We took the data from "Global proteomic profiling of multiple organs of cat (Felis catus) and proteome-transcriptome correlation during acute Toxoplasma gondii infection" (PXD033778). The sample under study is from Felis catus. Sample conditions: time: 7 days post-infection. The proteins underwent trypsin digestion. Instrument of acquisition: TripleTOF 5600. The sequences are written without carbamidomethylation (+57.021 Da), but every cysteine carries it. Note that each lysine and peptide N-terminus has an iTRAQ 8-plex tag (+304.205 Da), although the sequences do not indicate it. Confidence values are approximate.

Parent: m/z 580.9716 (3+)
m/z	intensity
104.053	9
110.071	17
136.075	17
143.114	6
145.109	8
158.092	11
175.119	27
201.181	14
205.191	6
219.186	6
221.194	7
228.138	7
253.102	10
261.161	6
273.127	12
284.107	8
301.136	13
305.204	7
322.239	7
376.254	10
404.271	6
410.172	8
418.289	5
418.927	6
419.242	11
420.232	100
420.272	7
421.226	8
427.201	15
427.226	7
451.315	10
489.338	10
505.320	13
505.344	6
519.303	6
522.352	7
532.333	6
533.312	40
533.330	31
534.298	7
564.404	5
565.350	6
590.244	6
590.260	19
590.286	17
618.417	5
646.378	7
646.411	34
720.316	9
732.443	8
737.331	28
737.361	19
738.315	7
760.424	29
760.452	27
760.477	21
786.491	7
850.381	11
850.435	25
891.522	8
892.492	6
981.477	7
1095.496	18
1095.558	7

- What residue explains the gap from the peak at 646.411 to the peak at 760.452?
  They sit 114.041 apart, and that matches asparagine (N) (residue mass 114.043).

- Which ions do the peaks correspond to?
  b1 at 420.23, b3 at 646.41, b2 at 533.33, y5 at 737.33, b4 at 760.45, y1 at 175.12, y6 at 850.44, y4 at 590.26, y8 at 1095.50, immonium H at 110.07, immonium Y at 136.08, y3 at 427.20, a2 at 505.32, y1-NH3 at 158.09, immonium M at 104.05, y5-NH3 at 720.32, y3-NH3 at 410.17, y7 at 981.48, internal LF at 261.16, a3 at 618.42

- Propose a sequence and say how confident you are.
  DLINMLFYHDR (high)